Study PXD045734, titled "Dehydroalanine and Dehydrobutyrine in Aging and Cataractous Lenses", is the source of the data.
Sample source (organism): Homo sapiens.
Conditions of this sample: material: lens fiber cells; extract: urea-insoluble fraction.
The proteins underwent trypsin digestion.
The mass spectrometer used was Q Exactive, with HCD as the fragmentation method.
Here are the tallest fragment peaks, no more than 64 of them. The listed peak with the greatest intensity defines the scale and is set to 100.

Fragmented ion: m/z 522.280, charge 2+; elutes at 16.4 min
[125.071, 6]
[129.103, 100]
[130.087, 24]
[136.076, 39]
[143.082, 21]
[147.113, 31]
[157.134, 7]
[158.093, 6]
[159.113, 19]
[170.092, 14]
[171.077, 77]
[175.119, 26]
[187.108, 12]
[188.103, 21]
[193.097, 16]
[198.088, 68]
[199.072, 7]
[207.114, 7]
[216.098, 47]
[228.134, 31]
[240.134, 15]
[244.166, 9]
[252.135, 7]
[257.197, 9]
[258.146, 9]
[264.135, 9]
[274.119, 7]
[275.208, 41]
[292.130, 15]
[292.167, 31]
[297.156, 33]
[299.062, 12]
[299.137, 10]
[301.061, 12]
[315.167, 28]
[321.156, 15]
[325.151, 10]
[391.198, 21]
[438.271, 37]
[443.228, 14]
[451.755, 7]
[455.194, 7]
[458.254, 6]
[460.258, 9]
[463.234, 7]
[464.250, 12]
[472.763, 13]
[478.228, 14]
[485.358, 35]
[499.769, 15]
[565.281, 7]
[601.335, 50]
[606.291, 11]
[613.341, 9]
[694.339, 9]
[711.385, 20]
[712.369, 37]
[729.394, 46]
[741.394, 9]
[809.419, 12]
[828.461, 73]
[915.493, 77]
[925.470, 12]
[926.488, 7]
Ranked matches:
1. [Carbamidomethyl]-ASVQYYKK: 90%
Formula: C48H74N12O14
Theoretical neutral mass: 1042.5447 Da
Matched intensity: 67%
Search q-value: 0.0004
Species: Homo sapiens
Observed mass: 1042.545 Da
Ion assignments:
147.113 → y1+
275.208 → y2+
438.271 → y3+
601.335 → y4+
729.394 → y5+
828.461 → y6+
915.493 → y7+
458.254 → y7++
216.098 → b2+
315.167 → b3+
443.228 → b4+
606.291 → b5+
129.103 → y1-H2O+
130.087 → y1-NH3+
257.197 → y2-H2O+
712.369 → y5-NH3+
198.088 → b2-H2O+
297.156 → b3-H2O+
188.103 → a2+
159.113 → SV-CO internal
187.108 → SV internal
228.134 → VQ internal
264.135 → QY-CO internal
292.130 → QY internal
292.167 → YK internal
391.198 → VQY internal
455.194 → QYY internal
478.228 → SVQY internal
136.076 → Imm-Y